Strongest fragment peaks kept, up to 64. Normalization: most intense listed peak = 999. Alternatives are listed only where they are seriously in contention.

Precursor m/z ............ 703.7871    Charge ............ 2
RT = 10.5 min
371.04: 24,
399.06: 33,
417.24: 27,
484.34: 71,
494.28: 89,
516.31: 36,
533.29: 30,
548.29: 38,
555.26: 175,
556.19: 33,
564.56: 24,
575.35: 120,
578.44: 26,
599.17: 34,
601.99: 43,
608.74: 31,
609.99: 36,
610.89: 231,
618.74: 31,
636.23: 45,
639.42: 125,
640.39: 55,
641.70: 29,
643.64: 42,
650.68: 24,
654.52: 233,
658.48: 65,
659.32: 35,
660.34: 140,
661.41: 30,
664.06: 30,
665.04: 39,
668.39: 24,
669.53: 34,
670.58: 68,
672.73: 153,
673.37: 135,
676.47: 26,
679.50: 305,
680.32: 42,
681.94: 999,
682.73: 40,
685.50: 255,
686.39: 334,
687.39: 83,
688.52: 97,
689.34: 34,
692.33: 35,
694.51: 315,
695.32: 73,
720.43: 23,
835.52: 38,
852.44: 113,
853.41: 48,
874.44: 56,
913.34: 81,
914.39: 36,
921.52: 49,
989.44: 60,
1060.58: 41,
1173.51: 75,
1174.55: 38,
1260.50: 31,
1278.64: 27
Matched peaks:
* 494.28 = y4
* 692.33 = y6
* 852.44 = y7
* 989.44 = y8
* 1060.58 = y9
* 610.89 = y10^2
* 654.52 = y11^2
* 555.26 = b5
* 913.34 = b8
* 1173.51 = b10
* 1260.50 = b11
* 694.51 = parent-18^2
* 556.19 = b5+i
* 853.41 = y7+i
* 914.39 = b8+i
* 1174.55 = b10+i
Candidate: VSC[Carbamidomethyl]ADC[Carbamidomethyl]PTPYSK plus a sodium ion in place of a proton (+21.982 Da), site not determined, strong, 90%
Protein match: Pyruvate dehydrogenase E1 component subunit beta (Tb03.30P12.440, Q57ZD2); Protein's organism: Trypanosoma brucei

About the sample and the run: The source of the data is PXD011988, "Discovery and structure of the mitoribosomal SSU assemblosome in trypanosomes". Sample source (organism): Trypanosoma brucei brucei TREU927. Conditions of this sample: strain: TREU927; material: affinity-purified mitoribosomal small subunit assembly intermediate. Cleaved with trypsin. Mass spectrometer: LTQ Orbitrap Elite. Fragment tolerance: 0.5 m/z.